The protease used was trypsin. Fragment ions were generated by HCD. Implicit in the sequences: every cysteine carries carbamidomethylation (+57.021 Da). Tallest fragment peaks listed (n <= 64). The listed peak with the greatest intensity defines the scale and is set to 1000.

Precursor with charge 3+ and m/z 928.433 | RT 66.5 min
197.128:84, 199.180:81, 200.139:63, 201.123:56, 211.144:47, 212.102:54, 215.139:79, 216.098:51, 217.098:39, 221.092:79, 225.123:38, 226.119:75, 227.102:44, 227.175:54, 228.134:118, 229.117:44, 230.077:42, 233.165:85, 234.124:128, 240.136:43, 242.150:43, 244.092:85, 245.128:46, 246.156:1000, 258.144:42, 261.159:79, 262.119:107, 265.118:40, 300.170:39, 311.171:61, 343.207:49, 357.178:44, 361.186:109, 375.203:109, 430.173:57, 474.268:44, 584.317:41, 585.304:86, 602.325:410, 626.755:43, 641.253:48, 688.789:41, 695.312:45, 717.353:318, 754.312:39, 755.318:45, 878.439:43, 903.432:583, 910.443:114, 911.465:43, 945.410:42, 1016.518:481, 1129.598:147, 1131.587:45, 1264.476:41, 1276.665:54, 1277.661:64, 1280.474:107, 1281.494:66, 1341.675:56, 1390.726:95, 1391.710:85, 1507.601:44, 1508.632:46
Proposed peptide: YGNNNSYGHDSAINFLLWDQLDAR
P(correct): 0.99
Mods: none
Theoretical neutral mass: 2782.2736 Da
Bond coverage: 11 of 23
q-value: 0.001
Order not shown by the fragments: Y1-G2, N3-I13, A23-R24
Annotation: 246.156 y2, 361.186 y3, 474.268 y4, 602.325 y5, 717.353 y6, 903.432 y7, 1016.518 y8, 1129.598 y9, 1276.665 y10, 1390.726 y11, 221.092 b2, 754.312 b14^2, 584.317 y5-H2O, 585.304 y5-NH3, 199.180 LL-CO internal, 200.139 IN-CO internal, 201.123 LD-CO internal, 216.098 DQ-CO internal, 227.175 LL internal, 228.134 IN internal, 229.117 LD internal, 233.165 FL-CO internal, 234.124 NF-CO internal, 242.150 QL internal, 244.092 DQ internal, 261.159 FL internal, 262.119 NF internal, 300.170 LW internal, 357.178 DQL internal, 375.203 INF internal, 430.173 WDQ internal, 1277.661 y10 M+1